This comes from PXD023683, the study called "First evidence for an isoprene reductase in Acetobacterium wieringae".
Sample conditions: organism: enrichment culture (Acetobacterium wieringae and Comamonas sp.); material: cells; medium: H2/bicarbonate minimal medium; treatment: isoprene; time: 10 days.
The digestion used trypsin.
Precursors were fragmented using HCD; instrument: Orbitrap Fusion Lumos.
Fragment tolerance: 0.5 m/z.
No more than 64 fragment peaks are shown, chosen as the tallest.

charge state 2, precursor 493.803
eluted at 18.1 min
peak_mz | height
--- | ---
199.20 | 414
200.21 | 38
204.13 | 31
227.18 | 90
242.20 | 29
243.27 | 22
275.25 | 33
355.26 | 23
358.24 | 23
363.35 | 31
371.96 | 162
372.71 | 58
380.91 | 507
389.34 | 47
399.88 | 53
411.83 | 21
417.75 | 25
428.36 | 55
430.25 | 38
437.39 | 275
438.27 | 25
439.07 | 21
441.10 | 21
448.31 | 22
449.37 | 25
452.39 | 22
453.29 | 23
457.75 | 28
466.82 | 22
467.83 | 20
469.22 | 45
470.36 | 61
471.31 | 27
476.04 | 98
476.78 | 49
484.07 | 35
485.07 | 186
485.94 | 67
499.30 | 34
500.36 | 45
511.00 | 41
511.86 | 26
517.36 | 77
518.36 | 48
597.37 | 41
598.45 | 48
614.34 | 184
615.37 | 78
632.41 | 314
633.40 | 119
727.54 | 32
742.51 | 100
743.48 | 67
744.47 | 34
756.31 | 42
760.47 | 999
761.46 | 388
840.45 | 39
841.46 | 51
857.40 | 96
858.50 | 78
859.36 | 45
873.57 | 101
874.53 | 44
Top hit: LIKDQNKK - 0.99
PTMs: none
Elemental formula: C43H79N13O13
Theoretical neutral mass: 985.5920 Da
Share of listed intensity explained: 73%
Cleavages seen: 7 of 7
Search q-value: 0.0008
Precursor neutral mass: 985.591 Da
Order not fixed by the main ion series: none
Ion assignments: 275.25 y2+; 389.34 y3+; 517.36 y4+; 632.41 y5+; 760.47 y6+; 380.91 y6++; 873.57 y7+; 437.39 y7++; 227.18 b2+; 355.26 b3+; 470.36 b4+; 598.45 b5+; 840.45 b7+; 500.36 y4-NH3+; 614.34 y5-H2O+; 742.51 y6-H2O+; 371.96 y6-H2O++; 452.39 b4-H2O+; 453.29 b4-NH3+; 199.20 a2+; 485.07 prec-H2O++; 471.31 b4+ iso1; 633.40 y5+ iso1; 761.46 y6+ iso1; 874.53 y7+ iso1